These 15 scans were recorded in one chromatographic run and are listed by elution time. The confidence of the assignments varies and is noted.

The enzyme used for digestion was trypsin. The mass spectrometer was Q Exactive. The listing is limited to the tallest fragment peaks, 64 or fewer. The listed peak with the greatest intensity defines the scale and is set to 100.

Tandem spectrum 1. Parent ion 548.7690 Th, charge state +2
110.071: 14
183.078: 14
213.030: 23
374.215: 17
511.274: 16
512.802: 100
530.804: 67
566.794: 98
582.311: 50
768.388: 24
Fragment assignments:
m/z 110.07: imm H
m/z 183.08: b(2)-H2O
m/z 374.22: y(3)
m/z 511.27: y(4)
m/z 582.31: y(5)
m/z 768.39: y(6)
Candidates, best first:
#1 EAQWAHAQR, probability 98%

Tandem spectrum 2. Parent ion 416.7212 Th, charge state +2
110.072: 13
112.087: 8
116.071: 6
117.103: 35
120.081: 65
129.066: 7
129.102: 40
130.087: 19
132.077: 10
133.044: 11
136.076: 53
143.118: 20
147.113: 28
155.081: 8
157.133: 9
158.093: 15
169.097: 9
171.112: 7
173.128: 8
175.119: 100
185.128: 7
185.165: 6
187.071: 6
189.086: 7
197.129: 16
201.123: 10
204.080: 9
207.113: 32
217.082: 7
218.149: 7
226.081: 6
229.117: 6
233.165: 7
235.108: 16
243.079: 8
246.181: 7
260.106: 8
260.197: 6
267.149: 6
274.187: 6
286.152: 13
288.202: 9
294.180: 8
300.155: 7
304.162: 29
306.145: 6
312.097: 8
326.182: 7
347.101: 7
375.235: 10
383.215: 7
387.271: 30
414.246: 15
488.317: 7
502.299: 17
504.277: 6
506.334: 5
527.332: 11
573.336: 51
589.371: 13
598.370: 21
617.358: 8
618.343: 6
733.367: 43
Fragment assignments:
m/z 112.09: imm R-NH3
m/z 133.04: imm C(cam)
m/z 158.09: y(1)-NH3
m/z 175.12: y(1)
m/z 260.11: b(2)
m/z 274.19: y(2)
m/z 300.16: int ADL
m/z 347.10: int C[Carbamidomethyl]AD
m/z 387.27: y(3)
m/z 502.30: y(4)
m/z 573.34: y(5)
m/z 733.37: y(6)
Candidates, best first:
#1 VC[Carbamidomethyl]ADLVR, probability 95%

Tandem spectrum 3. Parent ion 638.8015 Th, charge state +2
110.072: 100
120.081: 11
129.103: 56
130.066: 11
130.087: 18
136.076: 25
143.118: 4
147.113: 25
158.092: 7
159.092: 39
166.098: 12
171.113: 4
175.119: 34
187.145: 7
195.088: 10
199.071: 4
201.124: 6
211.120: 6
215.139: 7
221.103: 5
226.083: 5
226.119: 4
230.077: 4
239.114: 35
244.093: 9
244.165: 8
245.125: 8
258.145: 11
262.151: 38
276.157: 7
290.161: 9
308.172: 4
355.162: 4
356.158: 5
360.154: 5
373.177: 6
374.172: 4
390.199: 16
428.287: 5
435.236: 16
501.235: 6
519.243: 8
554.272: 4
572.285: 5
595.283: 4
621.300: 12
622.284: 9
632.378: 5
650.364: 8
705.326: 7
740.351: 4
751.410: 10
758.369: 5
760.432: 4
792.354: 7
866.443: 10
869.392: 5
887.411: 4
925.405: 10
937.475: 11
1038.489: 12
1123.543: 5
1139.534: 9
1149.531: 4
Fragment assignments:
m/z 129.10: y(1)-H2O
m/z 130.09: y(1)-NH3
m/z 147.11: y(1)
m/z 226.08: b(2)-H2O
m/z 244.09: b(2)
m/z 258.15: y(2)-H2O
m/z 276.16: y(2)
m/z 373.18: y(3)-NH3
m/z 390.20: y(3)
m/z 501.24: b(4)
m/z 519.24: y(4)
m/z 740.35: b(6)-H2O
m/z 758.37: b(6)
m/z 869.39: b(7)-H2O
m/z 887.41: b(7)
Candidates, best first:
#1 ENEKEKENEK, probability 80%

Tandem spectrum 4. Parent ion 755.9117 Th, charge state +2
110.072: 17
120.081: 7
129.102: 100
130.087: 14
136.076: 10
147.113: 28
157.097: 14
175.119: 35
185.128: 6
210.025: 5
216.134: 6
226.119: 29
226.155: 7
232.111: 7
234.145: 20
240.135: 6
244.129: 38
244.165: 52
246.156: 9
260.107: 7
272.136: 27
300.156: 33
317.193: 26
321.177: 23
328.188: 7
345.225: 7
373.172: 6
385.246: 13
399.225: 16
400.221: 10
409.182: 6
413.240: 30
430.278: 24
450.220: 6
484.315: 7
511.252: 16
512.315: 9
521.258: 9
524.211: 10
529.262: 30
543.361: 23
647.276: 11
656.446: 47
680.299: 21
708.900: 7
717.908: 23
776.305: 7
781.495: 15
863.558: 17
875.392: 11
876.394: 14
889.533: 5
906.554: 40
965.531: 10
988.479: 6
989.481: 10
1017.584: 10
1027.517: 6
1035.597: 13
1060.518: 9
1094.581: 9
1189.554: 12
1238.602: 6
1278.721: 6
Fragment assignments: none
Candidates, best first: unknown

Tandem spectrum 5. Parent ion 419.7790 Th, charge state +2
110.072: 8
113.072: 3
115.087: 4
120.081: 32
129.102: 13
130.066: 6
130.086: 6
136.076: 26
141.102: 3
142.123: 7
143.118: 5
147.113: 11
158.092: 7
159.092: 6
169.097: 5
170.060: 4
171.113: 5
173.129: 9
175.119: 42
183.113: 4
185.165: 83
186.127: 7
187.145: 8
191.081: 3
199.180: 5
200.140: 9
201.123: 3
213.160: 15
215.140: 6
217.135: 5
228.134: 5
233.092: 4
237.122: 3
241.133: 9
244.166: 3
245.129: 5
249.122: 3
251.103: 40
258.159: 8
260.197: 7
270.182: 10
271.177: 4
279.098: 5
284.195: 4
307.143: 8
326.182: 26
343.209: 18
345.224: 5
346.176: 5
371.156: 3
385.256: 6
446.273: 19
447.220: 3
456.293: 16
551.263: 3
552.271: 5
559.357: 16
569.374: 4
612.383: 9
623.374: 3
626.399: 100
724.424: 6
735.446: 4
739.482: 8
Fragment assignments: none
Candidates, best first: no reliable match

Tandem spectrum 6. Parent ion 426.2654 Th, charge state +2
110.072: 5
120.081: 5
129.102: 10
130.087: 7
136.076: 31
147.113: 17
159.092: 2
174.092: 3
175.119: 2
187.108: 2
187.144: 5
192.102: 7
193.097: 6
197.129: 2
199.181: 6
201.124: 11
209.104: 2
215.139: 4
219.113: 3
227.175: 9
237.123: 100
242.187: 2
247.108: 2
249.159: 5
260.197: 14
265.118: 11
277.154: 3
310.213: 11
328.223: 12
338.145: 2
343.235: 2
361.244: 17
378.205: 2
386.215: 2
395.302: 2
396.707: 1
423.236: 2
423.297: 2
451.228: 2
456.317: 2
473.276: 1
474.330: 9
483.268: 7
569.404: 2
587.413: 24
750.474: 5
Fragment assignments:
m/z 129.10: y(1)-H2O
m/z 130.09: y(1)-NH3
m/z 136.08: imm Y
m/z 147.11: y(1)
m/z 187.14: int LT-CO
m/z 197.13: int LT-H2O
m/z 199.18: int LL-CO
m/z 215.14: int LT
m/z 227.18: int LL
m/z 237.12: a(2)
m/z 242.19: y(2)-H2O
m/z 247.11: b(2)-H2O
m/z 249.16: int YL-CO
m/z 260.20: y(2)
m/z 265.12: b(2)
m/z 277.15: int YL
m/z 310.21: int LLT-H2O
m/z 328.22: int LLT
m/z 343.24: y(3)-H2O
m/z 361.24: y(3)
m/z 378.21: b(3)
m/z 456.32: y(4)-H2O
m/z 473.28: b(4)-H2O
m/z 474.33: y(4)
m/z 569.40: y(5)-H2O
m/z 587.41: y(5)
m/z 750.47: y(6)
Candidates, best first:
#1 TYLLTLK, probability 95%

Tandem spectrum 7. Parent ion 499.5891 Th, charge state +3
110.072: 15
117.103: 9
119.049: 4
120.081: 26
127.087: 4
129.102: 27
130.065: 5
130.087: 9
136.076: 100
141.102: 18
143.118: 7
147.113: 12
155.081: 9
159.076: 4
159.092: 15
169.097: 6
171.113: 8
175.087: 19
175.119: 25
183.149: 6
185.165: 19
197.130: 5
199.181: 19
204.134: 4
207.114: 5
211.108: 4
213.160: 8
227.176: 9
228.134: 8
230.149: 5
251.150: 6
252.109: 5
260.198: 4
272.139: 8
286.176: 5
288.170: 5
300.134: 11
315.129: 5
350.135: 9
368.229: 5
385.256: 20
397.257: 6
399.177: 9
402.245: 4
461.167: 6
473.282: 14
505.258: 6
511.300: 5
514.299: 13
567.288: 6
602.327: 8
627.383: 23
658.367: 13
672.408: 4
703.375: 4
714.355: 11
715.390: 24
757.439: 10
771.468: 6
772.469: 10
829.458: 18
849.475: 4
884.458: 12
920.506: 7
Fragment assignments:
m/z 110.07: imm H
m/z 120.08: imm F
m/z 129.10: y(1)-H2O
m/z 130.09: y(1)-NH3
m/z 136.08: imm Y
m/z 147.11: y(1)
m/z 211.11: b(2)-NH3
m/z 228.13: b(2)
m/z 260.20: y(2)
m/z 315.13: int QEG
m/z 350.14: int EGY
m/z 397.26: y(3)
m/z 399.18: int FNH
m/z 511.30: y(4)
m/z 658.37: y(5)
m/z 757.44: y(6)
m/z 920.51: y(7)
Candidates, best first:
#1 VQEGYYVFNHLK, probability 99%

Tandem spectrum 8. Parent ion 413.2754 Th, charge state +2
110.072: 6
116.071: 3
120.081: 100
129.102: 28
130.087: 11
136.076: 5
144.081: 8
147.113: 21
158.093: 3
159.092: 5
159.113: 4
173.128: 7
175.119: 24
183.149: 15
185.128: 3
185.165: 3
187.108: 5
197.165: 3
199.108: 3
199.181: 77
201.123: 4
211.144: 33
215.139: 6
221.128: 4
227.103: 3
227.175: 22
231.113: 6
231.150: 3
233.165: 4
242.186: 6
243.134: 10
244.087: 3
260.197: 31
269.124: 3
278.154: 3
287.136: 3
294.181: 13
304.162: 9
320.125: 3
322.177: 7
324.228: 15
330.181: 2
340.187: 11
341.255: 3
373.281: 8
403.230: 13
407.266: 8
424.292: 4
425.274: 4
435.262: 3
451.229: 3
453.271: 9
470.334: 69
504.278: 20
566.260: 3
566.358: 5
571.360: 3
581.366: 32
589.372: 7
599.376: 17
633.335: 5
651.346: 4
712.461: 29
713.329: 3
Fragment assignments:
m/z 129.10: y(1)-H2O
m/z 130.09: y(1)-NH3
m/z 147.11: y(1)
m/z 183.15: int PL-CO
m/z 199.11: int EP-CO
m/z 199.18: a(2)
m/z 211.14: int PL
m/z 215.14: int LE-CO
m/z 227.10: int EP
m/z 227.18: b(2)
m/z 243.13: int LE
m/z 260.20: y(2)
m/z 322.18: int LEP-H2O
m/z 324.23: int PLL
m/z 340.19: int LEP
m/z 373.28: y(3)
m/z 425.27: a(4)
m/z 435.26: b(4)-H2O
m/z 453.27: b(4)
m/z 470.33: y(4)
m/z 566.36: b(5)
m/z 581.37: y(5)-H2O
m/z 599.38: y(5)
m/z 712.46: y(6)
Candidates, best first:
#1 LLEPLLK, probability 45%
#2 ILEPILK, probability 45%
I/L variants: identical fragment masses.
Probable second peptide in the scan: KLVTFFTVER (3+), giving y(1) 175.12, b(2) 242.19, y(2) 304.16, b(3) 341.26, y(3) 403.23, y(4) 504.28, b(5) 589.37, y(5) 651.35

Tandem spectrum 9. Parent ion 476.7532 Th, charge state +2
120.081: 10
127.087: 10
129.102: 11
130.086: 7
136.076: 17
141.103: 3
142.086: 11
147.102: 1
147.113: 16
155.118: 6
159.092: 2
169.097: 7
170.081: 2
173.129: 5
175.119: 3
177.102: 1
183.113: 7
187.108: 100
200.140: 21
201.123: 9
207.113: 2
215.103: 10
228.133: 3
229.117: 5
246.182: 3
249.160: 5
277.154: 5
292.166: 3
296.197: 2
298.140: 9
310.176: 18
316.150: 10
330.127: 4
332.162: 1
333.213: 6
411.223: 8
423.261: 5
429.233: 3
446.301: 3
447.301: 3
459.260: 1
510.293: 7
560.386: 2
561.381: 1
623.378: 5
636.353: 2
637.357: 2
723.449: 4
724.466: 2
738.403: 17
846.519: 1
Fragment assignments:
m/z 129.10: y(1)-H2O
m/z 130.09: y(1)-NH3
m/z 136.08: imm Y
m/z 147.11: y(1)
m/z 173.13: int LS-CO
m/z 183.11: int LS-H2O
m/z 187.11: a(2)
m/z 201.12: int LS
m/z 215.10: b(2)
m/z 229.12: int DL
m/z 249.16: int IY-CO
m/z 277.15: int IY
m/z 292.17: y(2)-H2O
m/z 298.14: int DLS-H2O
m/z 310.18: y(2)
m/z 316.15: int DLS
m/z 330.13: b(3)
m/z 423.26: y(3)
m/z 429.23: int DLSI
m/z 510.29: y(4)
m/z 623.38: y(5)
m/z 738.40: y(6)
Candidates, best first:
#1 DVDLSIYK, probability 95%

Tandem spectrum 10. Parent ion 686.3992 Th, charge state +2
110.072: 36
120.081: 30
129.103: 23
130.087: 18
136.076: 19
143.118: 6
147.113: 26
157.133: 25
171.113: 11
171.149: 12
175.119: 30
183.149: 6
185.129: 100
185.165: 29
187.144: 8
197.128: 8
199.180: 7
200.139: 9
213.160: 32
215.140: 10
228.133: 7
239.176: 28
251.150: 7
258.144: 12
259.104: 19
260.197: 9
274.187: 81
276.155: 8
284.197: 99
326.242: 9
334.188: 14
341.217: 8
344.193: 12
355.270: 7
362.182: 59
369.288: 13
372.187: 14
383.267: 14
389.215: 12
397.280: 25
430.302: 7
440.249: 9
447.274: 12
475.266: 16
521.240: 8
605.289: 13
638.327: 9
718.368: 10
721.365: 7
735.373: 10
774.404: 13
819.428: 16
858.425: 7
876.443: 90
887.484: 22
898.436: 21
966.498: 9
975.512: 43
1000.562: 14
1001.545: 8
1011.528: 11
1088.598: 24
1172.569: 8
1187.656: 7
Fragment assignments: none
Candidates, best first: none found

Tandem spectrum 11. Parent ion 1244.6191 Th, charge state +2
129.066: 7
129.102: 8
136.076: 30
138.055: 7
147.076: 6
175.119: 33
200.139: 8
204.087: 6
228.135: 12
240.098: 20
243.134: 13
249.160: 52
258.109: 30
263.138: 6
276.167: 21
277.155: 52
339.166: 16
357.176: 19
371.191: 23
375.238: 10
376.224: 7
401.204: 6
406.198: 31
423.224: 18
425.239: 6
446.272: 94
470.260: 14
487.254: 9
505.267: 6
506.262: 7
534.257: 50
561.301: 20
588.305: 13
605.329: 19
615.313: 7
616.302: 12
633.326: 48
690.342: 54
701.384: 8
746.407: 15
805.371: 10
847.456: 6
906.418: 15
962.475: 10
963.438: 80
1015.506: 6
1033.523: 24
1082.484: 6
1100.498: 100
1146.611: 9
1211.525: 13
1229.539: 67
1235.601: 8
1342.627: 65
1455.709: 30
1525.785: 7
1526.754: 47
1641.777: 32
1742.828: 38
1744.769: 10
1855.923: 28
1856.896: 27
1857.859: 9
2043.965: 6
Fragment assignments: none
Candidates, best first: unknown

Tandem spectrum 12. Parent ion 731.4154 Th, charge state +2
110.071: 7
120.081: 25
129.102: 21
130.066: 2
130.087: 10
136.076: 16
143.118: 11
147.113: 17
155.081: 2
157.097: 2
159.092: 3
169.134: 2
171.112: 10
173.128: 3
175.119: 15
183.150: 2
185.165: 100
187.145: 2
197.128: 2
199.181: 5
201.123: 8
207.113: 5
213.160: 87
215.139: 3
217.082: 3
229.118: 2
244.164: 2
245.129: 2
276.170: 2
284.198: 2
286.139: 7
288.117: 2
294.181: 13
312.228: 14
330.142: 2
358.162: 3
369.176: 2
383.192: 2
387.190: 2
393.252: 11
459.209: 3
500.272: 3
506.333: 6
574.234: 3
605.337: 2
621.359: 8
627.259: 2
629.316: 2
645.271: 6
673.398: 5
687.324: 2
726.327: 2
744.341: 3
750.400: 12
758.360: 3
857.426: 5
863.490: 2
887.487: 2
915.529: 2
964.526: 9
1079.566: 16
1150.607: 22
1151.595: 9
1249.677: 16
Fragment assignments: none
Candidates, best first: unidentified

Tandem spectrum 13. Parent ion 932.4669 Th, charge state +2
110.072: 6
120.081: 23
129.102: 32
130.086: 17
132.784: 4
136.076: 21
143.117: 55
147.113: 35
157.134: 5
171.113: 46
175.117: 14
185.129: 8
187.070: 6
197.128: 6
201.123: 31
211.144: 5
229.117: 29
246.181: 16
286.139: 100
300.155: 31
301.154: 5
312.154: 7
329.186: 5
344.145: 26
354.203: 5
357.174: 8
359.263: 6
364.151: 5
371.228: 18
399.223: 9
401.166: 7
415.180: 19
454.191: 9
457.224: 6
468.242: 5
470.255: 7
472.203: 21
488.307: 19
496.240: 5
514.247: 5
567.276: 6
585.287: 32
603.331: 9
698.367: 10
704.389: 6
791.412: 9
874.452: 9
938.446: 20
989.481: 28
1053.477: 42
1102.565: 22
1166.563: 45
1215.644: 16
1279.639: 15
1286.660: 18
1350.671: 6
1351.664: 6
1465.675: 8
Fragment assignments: none
Candidates, best first: unidentified

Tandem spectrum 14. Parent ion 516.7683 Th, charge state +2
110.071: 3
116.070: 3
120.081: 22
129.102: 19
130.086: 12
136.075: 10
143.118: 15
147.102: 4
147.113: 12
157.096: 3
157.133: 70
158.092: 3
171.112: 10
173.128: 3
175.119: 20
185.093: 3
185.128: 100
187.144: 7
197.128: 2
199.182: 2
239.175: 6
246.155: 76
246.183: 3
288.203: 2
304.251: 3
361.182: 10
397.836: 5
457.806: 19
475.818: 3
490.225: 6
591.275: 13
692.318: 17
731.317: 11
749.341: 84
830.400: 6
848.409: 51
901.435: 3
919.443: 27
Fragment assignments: none
Candidates, best first: unknown

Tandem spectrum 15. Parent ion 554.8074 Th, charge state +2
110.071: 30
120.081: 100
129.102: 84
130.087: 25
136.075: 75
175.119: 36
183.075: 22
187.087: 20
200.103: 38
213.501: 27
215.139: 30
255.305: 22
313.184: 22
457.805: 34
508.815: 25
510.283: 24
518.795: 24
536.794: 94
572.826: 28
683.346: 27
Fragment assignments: none
Candidates, best first: no peptide assigned